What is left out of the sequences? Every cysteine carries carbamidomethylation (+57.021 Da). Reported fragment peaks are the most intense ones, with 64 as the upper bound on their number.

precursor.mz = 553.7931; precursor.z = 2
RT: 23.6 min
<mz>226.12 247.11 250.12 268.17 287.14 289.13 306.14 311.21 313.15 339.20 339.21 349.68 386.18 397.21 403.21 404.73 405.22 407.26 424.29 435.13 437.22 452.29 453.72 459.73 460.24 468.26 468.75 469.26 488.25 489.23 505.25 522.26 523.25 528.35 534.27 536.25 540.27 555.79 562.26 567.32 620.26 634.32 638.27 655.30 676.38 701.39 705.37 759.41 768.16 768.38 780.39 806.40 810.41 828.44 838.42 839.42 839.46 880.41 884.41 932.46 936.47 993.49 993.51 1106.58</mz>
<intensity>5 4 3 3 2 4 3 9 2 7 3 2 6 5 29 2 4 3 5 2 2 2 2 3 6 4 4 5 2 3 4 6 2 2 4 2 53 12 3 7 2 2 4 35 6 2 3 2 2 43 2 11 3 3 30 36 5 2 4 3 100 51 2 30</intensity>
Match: LGPAIDHPMR (0.99)
Modified residues: none
Chemical formula: C48H79N15O13S
Monoisotopic mass: 1105.5702 Da
Error: +1.3 ppm
Cleavages seen: 8 of 9
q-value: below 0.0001
From protein: Glutathione S-transferase (CCNA_00260, A0A0H3C456)
Protein positions: 84-93
Order taken from the database: P8-M9
Peak identities: 403.21 y3, 540.27 y4, 655.30 y5, 768.38 y6, 839.42 y7, 936.47 y8, 993.49 y9, 268.17 b3, 339.20 b4, 452.29 b5, 567.32 b6, 932.46 b9, 289.13 y2-NH3, 386.18 y3-NH3, 522.26 y4-H2O, 523.25 y4-NH3, 638.27 y5-NH3, 459.73 y8-H2O++, 488.25 y9-H2O++, 311.21 a4, 1106.58 p, 226.12 internal-GPA, 397.21 internal-PAID, 437.22 internal-AIDH, 534.27 internal-PAIDH

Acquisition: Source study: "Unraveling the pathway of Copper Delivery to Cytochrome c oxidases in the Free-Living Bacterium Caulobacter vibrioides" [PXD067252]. Biological source: Caulobacter vibrioides NA1000. Recorded for this sample: strain: NA1000; material: whole cells. For digestion, trypsin was used. MS instrument: timsTOF Pro.